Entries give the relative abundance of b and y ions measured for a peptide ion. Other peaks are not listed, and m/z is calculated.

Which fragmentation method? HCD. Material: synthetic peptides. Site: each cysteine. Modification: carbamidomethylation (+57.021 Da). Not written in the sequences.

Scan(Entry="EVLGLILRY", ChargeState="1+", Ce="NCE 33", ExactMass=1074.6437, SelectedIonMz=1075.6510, ms2=[(229.118,20,"b2"),(338.182,16,"y2"),(342.202,11,"b3"),(399.224,66,"b4"),(451.266,18,"y3"),(512.308,100,"b5"),(625.392,60,"b6"),(738.476,11,"b7"),(894.577,77,"b8"),(946.608,55,"y8")])

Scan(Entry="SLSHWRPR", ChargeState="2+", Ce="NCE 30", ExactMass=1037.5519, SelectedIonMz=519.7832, ms2=[(175.119,93,"y1"),(201.123,35,"b2"),(272.172,43,"y2"),(376.209,39,"y5(2+)"),(419.725,100,"y6(2+)"),(425.214,11,"b4"),(476.267,8,"y7(2+)"),(611.294,12,"b5"),(614.352,24,"y4"),(767.395,38,"b6"),(838.443,24,"y6"),(864.448,26,"b7")])

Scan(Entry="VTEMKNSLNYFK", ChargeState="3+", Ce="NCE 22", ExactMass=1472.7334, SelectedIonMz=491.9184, ms2=[(147.113,2,"y1"),(201.123,23,"b2"),(286.147,1,"y4(2+)"),(294.181,3,"y2"),(295.154,1,"b5(2+)"),(330.166,1,"b3"),(342.689,1,"y5(2+)"),(352.176,1,"b6(2+)"),(386.205,1,"y6(2+)"),(395.692,1,"b7(2+)"),(443.227,1,"y7(2+)"),(452.234,1,"b8(2+)"),(457.245,2,"y3"),(461.206,1,"b4"),(507.274,5,"y8(2+)"),(509.255,1,"b9(2+)"),(571.287,13,"y4"),(572.795,18,"y9(2+)"),(589.301,1,"b5"),(590.787,1,"b10(2+)"),(637.316,69,"y10(2+)"),(664.321,1,"b11(2+)"),(684.372,2,"y5"),(687.840,100,"y11(2+)"),(703.344,1,"b6"),(771.404,2,"y6"),(790.376,2,"b7"),(885.446,3,"y7"),(903.460,1,"b8"),(1013.541,1,"y8"),(1017.503,1,"b9"),(1144.582,1,"y9")])

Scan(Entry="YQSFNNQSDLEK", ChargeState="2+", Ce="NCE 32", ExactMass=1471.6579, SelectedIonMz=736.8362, ms2=[(147.113,17,"y1"),(276.155,13,"y2"),(292.129,84,"b2"),(379.161,18,"b3"),(389.239,17,"y3"),(417.204,1,"y7(2+)"),(474.225,1,"y8(2+)"),(504.266,15,"y4"),(526.230,1,"b4"),(547.759,1,"y9(2+)"),(591.298,32,"y5"),(640.273,1,"b5"),(719.357,16,"y6"),(754.315,1,"b6"),(833.400,21,"y7"),(882.374,1,"b7"),(947.443,31,"y8"),(1084.433,1,"b9"),(1094.511,24,"y9"),(1181.543,100,"y10"),(1309.602,2,"y11")])

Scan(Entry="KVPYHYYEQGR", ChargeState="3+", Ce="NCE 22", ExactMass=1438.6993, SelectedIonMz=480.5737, ms2=[(175.119,1,"y1"),(228.171,6,"b2"),(232.140,1,"y2"),(313.176,6,"b5(2+)"),(326.656,1,"y5(2+)"),(360.199,2,"y3"),(394.708,4,"b6(2+)"),(408.188,3,"y6(2+)"),(476.240,1,"b7(2+)"),(476.717,11,"y7(2+)"),(488.287,1,"b4"),(489.242,4,"y4"),(540.761,1,"b8(2+)"),(558.249,2,"y8(2+)"),(604.790,1,"b9(2+)"),(606.775,100,"y9(2+)"),(625.346,3,"b5"),(633.301,1,"b10(2+)"),(652.305,9,"y5"),(656.309,18,"y10(2+)"),(788.409,1,"b6"),(815.368,6,"y6"),(952.427,1,"y7"),(1115.490,1,"y8")])

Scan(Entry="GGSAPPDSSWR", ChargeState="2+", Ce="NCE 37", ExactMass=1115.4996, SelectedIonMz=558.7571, ms2=[(115.050,2,"b2"),(175.119,12,"y1"),(202.082,25,"b3"),(273.119,3,"b4"),(361.198,2,"y2"),(370.172,1,"b5"),(374.175,28,"y6(2+)"),(422.701,74,"y7(2+)"),(448.230,3,"y3"),(535.262,41,"y4"),(650.289,21,"y5"),(747.342,82,"y6"),(844.395,100,"y7"),(915.432,4,"y8")])